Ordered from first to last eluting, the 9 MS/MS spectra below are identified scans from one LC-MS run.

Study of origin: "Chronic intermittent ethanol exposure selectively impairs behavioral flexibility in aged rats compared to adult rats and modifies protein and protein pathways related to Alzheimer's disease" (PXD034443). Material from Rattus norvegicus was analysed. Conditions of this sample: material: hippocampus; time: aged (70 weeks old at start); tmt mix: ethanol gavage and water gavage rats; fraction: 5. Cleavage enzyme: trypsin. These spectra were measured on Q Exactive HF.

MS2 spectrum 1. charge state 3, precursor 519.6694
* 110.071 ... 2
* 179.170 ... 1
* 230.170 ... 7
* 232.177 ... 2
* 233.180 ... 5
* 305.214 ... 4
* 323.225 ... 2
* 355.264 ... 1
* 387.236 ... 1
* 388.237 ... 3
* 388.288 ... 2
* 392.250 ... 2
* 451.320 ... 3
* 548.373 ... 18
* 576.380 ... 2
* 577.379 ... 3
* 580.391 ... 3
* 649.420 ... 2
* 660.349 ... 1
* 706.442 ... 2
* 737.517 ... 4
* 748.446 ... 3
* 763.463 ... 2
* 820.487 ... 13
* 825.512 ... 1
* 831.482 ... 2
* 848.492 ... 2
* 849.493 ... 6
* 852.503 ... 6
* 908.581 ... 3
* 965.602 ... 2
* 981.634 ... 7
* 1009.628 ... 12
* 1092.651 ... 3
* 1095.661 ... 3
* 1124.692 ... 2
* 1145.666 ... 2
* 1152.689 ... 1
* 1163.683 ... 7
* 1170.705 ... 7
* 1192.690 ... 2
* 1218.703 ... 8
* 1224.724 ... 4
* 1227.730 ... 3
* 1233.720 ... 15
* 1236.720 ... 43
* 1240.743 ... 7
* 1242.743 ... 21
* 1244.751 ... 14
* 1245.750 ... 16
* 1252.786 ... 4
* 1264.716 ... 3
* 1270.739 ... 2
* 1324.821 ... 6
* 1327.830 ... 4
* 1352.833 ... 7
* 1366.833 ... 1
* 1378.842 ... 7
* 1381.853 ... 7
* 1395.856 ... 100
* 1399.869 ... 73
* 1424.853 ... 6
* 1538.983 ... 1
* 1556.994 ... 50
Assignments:
451.320,y1
548.373,y2
649.420,y3
706.442,y4
763.463,y5
820.487,y6
737.517,b1
908.581,b4
1009.628,b5
981.634,a5
1556.994,parent
305.214,intact tag
Likeliest peptide: [+304.2071]-K[+304.2071]GGGTPK[+304.2071] - fairly confident
Calculated mass: 1555.9868 Da
Matched intensity: 21%
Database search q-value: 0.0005

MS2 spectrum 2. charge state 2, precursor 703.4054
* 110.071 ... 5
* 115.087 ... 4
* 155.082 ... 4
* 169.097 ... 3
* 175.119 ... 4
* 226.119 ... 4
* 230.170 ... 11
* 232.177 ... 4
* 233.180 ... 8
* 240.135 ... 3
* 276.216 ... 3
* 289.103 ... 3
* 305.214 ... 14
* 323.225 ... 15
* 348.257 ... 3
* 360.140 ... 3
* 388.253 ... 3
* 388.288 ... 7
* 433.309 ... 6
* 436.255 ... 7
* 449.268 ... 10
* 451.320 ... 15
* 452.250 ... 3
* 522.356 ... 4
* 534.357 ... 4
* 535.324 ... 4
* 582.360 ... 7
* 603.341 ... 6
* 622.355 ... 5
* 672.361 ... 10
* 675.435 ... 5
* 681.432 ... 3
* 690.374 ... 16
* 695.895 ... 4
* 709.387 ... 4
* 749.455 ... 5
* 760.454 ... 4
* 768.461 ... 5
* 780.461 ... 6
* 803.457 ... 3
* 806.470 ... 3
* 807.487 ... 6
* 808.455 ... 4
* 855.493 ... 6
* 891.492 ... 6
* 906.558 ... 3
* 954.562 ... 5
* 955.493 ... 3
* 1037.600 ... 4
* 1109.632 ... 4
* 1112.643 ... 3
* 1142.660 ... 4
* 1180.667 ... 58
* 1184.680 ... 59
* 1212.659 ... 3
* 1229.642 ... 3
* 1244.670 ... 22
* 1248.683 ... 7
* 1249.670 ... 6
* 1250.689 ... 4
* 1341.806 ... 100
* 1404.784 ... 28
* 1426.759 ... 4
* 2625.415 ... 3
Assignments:
451.320,y1
582.360,y2
681.432,y3
768.461,y4
855.493,y5
954.562,y6
452.250,b1
955.493,b6
433.309,y1-H2O
760.454,b5-CH4SO
891.492,b6-CH4SO
305.214,intact tag
Likeliest peptide: [+304.2071]-M[+15.9949]VSSVMK[+304.2071] - fairly confident
Calculated mass: 1404.7966 Da
Matched intensity: 13%

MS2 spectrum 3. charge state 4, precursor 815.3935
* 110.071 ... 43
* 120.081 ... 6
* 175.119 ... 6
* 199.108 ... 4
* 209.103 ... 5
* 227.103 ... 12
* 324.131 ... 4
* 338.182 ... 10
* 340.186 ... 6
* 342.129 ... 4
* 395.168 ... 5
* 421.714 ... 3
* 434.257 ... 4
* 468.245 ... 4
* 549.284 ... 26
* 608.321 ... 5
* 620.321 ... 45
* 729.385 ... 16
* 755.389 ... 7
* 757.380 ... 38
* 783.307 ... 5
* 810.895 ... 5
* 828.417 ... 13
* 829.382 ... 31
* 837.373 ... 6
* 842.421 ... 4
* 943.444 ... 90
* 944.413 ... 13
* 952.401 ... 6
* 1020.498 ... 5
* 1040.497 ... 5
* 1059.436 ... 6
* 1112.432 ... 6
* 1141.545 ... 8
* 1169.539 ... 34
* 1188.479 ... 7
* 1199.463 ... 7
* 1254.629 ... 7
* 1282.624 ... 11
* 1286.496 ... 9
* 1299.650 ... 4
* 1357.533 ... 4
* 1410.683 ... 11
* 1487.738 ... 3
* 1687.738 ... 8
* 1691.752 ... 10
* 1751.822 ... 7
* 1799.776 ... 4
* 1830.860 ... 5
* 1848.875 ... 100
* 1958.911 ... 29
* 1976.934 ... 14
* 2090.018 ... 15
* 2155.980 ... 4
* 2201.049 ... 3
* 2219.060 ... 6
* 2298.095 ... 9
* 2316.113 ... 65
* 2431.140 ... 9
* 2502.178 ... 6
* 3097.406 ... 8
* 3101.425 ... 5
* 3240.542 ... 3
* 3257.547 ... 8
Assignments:
175.119,y1
338.182,y2
829.382,y7
944.413,y8
1059.436,y9
1188.479,y10
810.895,y11 2+
1751.822,y12
1848.875,y13
1976.934,y14
2090.018,y15
2219.060,y16
2316.113,y17
2431.140,y18
2502.178,y19
434.257,b1
549.284,b2
620.321,b3
757.380,b4
828.417,b5
943.444,b6
1040.497,b7
1169.539,b8
1282.624,b9
1410.683,b10
1830.860,y13-H2O
1958.911,y14-H2O
2201.049,y16-H2O
729.385,a4
1141.545,a8
1254.629,a9
199.108,internal PE-CO
209.103,internal AH
227.103,internal PE
324.131,internal DAH
340.186,internal PEI
342.129,internal DPE
395.168,internal DAHA
468.245,internal PEIQ
1020.498,internal PMK[+304.2071]EDD
110.071,H immonium
120.081,F immonium
Likeliest peptide: [+304.2071]-EDAHADPEIQPMK[+304.2071]EDDGTFGEYR - confident
Calculated mass: 3257.5432 Da
Matched intensity: 85%
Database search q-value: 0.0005
Likely co-fragmented peptide: [+304.2071]-ESSFSSC[+57.0215]ASSC[+57.0215]DFDDEGVR (3+, m/z 816.01): b3 608.321, b4 755.389, y7 837.373, b5 842.421, y8 952.401, y9 1112.432, y10 1199.463, y11 1286.496, y12 1357.533

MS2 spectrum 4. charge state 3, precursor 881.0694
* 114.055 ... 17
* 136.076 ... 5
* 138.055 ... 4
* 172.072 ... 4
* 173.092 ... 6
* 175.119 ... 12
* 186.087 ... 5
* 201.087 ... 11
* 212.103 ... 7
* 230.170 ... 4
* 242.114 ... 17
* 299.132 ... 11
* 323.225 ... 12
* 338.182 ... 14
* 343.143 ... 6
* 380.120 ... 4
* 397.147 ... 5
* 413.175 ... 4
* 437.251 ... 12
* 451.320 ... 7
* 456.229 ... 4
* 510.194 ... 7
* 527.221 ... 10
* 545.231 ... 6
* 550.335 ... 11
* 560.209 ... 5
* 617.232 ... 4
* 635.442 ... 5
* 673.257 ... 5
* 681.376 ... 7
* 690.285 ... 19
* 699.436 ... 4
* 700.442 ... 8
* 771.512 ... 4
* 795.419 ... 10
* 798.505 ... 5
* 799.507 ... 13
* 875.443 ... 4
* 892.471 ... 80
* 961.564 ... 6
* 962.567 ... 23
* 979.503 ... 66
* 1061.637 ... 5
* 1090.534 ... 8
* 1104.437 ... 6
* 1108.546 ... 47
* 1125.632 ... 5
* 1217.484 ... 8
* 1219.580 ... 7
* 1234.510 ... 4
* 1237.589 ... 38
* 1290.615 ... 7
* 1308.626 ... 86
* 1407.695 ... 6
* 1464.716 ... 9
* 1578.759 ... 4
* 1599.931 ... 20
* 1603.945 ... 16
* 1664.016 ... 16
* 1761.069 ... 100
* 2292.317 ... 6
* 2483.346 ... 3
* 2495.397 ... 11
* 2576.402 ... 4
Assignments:
175.119,y1
338.182,y2
437.251,y3
550.335,y4
681.376,y5
795.419,y6
892.471,y7
979.503,y8
1108.546,y9
1237.589,y10
1308.626,y11
1407.695,y12
1464.716,y13
1578.759,y14
114.055,b1
242.114,b2
299.132,b3
413.175,b4
527.221,b5
690.285,b6
1234.510,b12
875.443,y7-NH3
1090.534,y9-H2O
1219.580,y10-H2O
1290.615,y11-H2O
510.194,b5-NH3
673.257,b6-NH3
1217.484,b12-NH3
172.072,internal GN
173.092,internal AE-CO
186.087,internal QG
201.087,internal AE
212.103,internal PN
343.143,internal PNM
456.229,internal PNML
136.076,Y immonium
Likeliest peptide: [+42.0106]-AQGNNYGQTSNGVAEESPNMLVYR - confident
Calculated mass: 2640.1874 Da
Matched intensity: 65%
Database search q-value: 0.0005

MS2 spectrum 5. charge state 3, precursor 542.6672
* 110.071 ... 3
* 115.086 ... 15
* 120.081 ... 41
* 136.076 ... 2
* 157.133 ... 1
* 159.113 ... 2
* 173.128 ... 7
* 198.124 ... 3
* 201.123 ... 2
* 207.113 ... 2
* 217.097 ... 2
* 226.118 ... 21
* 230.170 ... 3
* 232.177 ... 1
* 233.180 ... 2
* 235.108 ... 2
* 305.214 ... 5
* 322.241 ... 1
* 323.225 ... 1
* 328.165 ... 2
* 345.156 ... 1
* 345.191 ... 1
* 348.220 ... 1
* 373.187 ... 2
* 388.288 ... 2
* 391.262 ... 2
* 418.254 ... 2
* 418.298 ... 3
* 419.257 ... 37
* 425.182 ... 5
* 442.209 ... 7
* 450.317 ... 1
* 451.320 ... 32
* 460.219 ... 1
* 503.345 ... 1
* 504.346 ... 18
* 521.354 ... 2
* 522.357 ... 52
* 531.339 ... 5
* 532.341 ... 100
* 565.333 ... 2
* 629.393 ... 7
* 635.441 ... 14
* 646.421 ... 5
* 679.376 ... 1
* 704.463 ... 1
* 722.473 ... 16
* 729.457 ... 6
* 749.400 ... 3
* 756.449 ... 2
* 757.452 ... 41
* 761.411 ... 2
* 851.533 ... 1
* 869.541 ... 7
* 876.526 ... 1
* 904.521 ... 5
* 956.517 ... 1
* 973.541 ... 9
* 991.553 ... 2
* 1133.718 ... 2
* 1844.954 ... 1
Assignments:
451.320,y1
522.357,y2
635.441,y3
722.473,y4
869.541,y5
419.257,b1
532.341,b2
629.393,b3
757.452,b4
904.521,b5
991.553,b6
704.463,y4-H2O
851.533,y5-H2O
973.541,b6-H2O
391.262,a1
504.346,a2
729.457,a4
876.526,a5
173.128,internal SL-CO
198.124,internal PQ-CO
201.123,internal SL
207.113,internal FS-CO
217.097,internal FS-H2O
226.118,internal PQ
235.108,internal FS
373.187,internal PQF
460.219,internal PQFS
120.081,F immonium
305.214,intact tag
Likeliest peptide: [+304.2071]-NIPQFSLAK[+304.2071] - confident
Calculated mass: 1624.9798 Da
Matched intensity: 84%
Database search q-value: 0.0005

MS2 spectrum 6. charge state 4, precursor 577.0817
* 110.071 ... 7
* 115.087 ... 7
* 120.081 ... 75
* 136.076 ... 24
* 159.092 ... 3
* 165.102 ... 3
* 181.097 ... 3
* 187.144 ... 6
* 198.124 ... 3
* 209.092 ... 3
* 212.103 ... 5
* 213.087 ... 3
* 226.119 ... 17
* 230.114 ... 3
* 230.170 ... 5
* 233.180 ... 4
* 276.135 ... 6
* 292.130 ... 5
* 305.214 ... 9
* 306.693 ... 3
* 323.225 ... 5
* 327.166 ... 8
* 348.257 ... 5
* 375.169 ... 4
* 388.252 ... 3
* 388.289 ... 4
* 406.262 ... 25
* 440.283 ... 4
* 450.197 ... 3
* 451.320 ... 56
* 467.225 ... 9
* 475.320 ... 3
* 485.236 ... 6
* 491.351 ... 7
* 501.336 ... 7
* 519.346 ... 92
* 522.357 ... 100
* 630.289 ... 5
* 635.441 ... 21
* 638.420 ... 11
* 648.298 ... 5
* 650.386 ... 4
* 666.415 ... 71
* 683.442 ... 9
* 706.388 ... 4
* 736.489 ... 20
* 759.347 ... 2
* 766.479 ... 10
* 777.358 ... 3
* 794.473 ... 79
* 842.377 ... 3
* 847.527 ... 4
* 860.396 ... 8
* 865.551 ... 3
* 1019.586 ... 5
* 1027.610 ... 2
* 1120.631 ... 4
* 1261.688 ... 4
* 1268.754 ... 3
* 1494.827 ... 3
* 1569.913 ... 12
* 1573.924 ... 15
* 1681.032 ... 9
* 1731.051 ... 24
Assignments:
451.320,y1
522.357,y2
635.441,y3
736.489,y4
1027.610,y6
406.262,b1
519.346,b2
666.415,b3
794.473,b4
1019.586,b6
1120.631,b7
847.527,y5-NH3
501.336,b2-H2O
491.351,a2
638.420,a3
766.479,a4
198.124,internal QP-CO
212.103,internal QT-H2O
226.119,internal QP
230.114,internal QT
276.135,internal FQ
292.130,internal YQ
327.166,internal PQT
450.197,internal GTYQ
485.236,internal PQTGT
648.298,internal PQTGTY
120.081,F immonium
136.076,Y immonium
305.214,intact tag
Likeliest peptide: [+304.2071]-TLFQPQTGTYQTLAK[+304.2071] - confident
Calculated mass: 2304.2975 Da
Matched intensity: 78%
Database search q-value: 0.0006

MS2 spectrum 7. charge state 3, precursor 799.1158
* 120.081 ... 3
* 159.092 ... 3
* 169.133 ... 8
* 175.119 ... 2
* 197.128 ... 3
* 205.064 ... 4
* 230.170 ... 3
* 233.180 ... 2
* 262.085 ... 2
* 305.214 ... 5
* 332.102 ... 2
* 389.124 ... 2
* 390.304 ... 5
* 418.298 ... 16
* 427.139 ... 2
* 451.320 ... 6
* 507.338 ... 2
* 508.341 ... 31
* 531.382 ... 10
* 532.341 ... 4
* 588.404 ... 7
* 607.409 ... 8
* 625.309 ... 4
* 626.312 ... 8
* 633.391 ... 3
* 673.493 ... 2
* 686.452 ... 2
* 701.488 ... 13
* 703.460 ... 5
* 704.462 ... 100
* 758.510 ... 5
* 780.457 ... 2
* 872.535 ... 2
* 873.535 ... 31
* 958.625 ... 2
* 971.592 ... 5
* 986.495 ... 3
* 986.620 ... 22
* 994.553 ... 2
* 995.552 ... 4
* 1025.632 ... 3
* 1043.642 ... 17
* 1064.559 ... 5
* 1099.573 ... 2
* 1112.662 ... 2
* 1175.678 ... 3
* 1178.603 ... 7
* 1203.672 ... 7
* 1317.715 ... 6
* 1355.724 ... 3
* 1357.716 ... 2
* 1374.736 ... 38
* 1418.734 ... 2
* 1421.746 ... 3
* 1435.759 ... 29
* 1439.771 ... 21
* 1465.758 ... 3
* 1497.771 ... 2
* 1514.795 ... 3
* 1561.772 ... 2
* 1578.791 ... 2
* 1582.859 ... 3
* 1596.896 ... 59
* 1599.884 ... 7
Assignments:
451.320,y1
508.341,y2
607.409,y3
704.462,y4
418.298,b1
531.382,b2
588.404,b3
701.488,b4
758.510,b5
873.535,b6
986.620,b7
1043.642,b8
1203.672,b9
1317.715,b10
1374.736,b11
1578.791,b13
686.452,y4-H2O
1025.632,b8-H2O
1357.716,b11-NH3
1514.795,b13-CH4SO
1561.772,b13-NH3
390.304,a1
673.493,a4
958.625,a7
1175.678,a9
169.133,internal PV-CO
197.128,internal PV
205.064,internal GM[+15.9949]
262.085,internal GM[+15.9949]G
332.102,internal GC[+57.0215]N
389.124,internal GC[+57.0215]NG
305.214,intact tag
Likeliest peptide: [+304.2071]-ILGLGDLGC[+57.0215]NGM[+15.9949]GIPVGK[+304.2071] - confident
Calculated mass: 2394.3260 Da
Matched intensity: 64%
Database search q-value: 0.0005

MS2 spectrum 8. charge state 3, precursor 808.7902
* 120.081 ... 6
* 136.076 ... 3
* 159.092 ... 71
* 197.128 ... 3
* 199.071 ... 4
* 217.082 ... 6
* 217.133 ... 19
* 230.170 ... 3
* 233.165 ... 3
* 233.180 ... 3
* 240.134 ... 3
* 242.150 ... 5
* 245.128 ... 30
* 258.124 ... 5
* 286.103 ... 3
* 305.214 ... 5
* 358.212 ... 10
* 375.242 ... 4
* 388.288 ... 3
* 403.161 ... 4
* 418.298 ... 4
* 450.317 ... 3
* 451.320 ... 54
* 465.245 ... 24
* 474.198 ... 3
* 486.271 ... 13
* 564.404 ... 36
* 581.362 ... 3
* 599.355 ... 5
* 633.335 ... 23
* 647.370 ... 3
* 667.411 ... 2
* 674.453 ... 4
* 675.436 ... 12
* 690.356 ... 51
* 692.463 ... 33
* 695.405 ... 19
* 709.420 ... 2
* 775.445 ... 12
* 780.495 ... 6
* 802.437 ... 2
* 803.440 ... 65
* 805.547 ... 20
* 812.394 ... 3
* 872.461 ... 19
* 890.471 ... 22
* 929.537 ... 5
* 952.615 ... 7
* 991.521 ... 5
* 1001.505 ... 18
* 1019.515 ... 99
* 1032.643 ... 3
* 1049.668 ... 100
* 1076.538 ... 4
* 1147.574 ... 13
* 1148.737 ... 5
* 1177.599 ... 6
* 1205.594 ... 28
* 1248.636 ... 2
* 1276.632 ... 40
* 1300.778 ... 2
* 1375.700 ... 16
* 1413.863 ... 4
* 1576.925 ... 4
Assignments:
451.320,y1
564.404,y2
692.463,y3
805.547,y4
952.615,y5
1049.668,y6
1148.737,y7
465.245,b1
633.335,b3
690.356,b4
803.440,b5
890.471,b6
1019.515,b7
1205.594,b8
1276.632,b9
1375.700,b10
674.453,y3-H2O
675.436,y3-NH3
1032.643,y6-NH3
872.461,b6-H2O
1001.505,b7-H2O
775.445,a5
991.521,a7
1177.599,a8
1248.636,a9
197.128,internal VP
199.071,internal SE-H2O
217.082,internal SE
217.133,internal PF-CO
242.150,internal IQ
245.128,internal PF
258.124,internal WA
358.212,internal PFI
403.161,internal SEW
474.198,internal SEWA
486.271,internal PFIQ
599.355,internal PFIQI
120.081,F immonium
159.092,W immonium
305.214,intact tag
Likeliest peptide: [+304.2071]-C[+57.0215]PAGISEWAVPFIQIK[+304.2071] - confident
Calculated mass: 2423.3532 Da
Matched intensity: 90%
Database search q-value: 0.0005

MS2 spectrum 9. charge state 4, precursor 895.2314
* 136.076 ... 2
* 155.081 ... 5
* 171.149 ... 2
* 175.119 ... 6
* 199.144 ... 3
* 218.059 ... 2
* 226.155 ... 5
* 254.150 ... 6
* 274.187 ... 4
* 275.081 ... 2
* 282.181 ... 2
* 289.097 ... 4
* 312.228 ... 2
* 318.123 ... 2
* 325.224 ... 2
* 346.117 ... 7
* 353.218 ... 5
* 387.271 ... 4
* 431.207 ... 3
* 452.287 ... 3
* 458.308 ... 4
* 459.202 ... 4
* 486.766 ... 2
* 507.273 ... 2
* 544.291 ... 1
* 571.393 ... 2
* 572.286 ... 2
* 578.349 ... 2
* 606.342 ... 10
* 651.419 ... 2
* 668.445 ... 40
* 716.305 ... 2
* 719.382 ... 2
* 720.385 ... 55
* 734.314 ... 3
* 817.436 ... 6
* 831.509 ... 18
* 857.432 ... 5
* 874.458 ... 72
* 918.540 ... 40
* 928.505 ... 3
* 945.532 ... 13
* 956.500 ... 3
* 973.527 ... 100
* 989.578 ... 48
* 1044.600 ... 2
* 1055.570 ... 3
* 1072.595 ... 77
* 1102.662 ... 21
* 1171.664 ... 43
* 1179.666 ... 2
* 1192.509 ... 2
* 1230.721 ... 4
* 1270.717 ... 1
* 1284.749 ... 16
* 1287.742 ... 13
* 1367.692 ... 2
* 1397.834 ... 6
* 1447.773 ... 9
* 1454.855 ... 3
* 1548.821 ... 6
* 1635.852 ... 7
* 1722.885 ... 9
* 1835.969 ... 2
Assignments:
175.119,y1
274.187,y2
387.271,y3
458.308,y4
571.393,y5
668.445,y6
831.509,y7
918.540,y8
989.578,y9
1102.662,y10
1230.721,y11
1287.742,y12
1447.773,y13
1548.821,y14
1635.852,y15
1722.885,y16
1835.969,y17
507.273,b2
606.342,b3
720.385,b4
817.436,b5
874.458,b6
973.527,b7
1072.595,b8
1171.664,b9
1284.749,b10
1397.834,b11
1454.855,b12
651.419,y6-NH3
1270.717,y12-NH3
857.432,b6-NH3
956.500,b7-NH3
1055.570,b8-NH3
578.349,a3
945.532,a7
1044.600,a8
155.081,internal PG
171.149,internal VV-CO
199.144,internal VV
218.059,internal GC[+57.0215]
254.150,internal PGV
275.081,internal GC[+57.0215]G
282.181,internal PLA
289.097,internal C[+57.0215]GA
312.228,internal VVL
346.117,internal C[+57.0215]GQ
353.218,internal PGVV
452.287,internal PGVVV
459.202,internal C[+57.0215]GQL
136.076,Y immonium
Likeliest peptide: [+304.2071]-DSVNPGVVVLLGC[+57.0215]GALSSTC[+57.0215]GQLASYPLALVR - confident
Calculated mass: 3576.8969 Da
Matched intensity: 96%
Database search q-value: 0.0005